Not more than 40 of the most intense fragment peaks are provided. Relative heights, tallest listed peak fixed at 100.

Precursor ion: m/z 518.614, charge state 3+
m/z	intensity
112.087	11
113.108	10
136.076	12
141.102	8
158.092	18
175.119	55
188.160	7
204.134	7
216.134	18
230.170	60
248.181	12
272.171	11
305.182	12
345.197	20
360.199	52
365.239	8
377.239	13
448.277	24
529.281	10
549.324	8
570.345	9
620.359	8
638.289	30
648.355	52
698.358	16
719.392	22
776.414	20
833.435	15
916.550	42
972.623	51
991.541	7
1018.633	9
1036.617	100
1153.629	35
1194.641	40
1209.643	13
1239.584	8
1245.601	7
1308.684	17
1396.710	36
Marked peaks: 112.087 [R-NH3 immonium] | 136.076 [Y immonium] | 158.092 [y1-NH3] | 175.119 [y1] | 230.170 [whole tag] | 345.197 [b1] | 360.199 [y3] | 638.289 [y5] | 916.550 [b4] | 1194.641 [b6] | 1209.643 [y8] | 1308.684 [b7]
What it could be:
  [TMT6plex]-DVK[TMT6plex]DYDNAR - very high, 98%
PTMs: a TMT 6/10/11-plex tag on the N-terminus and a TMT 6/10/11-plex tag on K3; Chemical formula: C61[13C]8H110N16[15N]2O22; Explained intensity: 40%; Precursor neutral mass: 1552.820 Da; Stretches of unproven order: V2-D4, Y5-D6

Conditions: Sample origin: Staphylococcus aureus. The sample: tmt mix: ticagrelor doses and temperatures (2D thermal proteome profiling). Proteins were subjected to digestion with trypsin. Note that the instrument was Q Exactive.